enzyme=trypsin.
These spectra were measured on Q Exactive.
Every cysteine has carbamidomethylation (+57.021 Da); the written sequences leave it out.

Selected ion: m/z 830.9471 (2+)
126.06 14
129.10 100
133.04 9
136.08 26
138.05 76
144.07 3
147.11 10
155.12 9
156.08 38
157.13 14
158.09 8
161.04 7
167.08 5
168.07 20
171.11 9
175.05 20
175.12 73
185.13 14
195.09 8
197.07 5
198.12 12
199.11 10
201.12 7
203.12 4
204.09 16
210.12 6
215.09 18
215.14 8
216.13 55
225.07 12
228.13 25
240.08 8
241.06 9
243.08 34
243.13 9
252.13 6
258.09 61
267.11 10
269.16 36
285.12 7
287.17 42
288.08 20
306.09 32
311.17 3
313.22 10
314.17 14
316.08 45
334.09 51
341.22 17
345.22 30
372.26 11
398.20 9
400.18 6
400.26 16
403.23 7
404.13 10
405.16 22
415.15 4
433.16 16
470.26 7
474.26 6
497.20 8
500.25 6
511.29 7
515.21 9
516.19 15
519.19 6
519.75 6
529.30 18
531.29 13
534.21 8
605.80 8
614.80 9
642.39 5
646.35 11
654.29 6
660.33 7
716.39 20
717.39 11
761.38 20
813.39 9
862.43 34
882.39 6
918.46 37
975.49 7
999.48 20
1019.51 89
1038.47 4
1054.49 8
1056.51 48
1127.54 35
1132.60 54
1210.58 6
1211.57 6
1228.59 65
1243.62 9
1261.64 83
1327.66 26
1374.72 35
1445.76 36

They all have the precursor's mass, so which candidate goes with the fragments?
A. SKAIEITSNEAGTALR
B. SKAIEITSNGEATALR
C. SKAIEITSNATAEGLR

Candidate C, SKAIEITSNATAEGLR.

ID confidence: high
Matched peaks: 158.09 is y1-NH3; 175.12 is y1; 198.12 is b2-H2O; 199.11 is b2-NH3; 216.13 is b2; 269.16 is b3-H2O; 287.17 is b3; 313.22 is int. KAI; 314.17 is int. AIE; 345.22 is y3; 372.26 is a4; 400.26 is b4; 474.26 is y4; 511.29 is b5-H2O; 529.30 is b5; 642.39 is b6; 646.35 is y6; 717.39 is y7; 918.46 is y9; 1019.51 is y10; 1132.60 is y11; 1243.62 is y12-H2O; 1261.64 is y12; 1374.72 is y13; 1445.76 is y14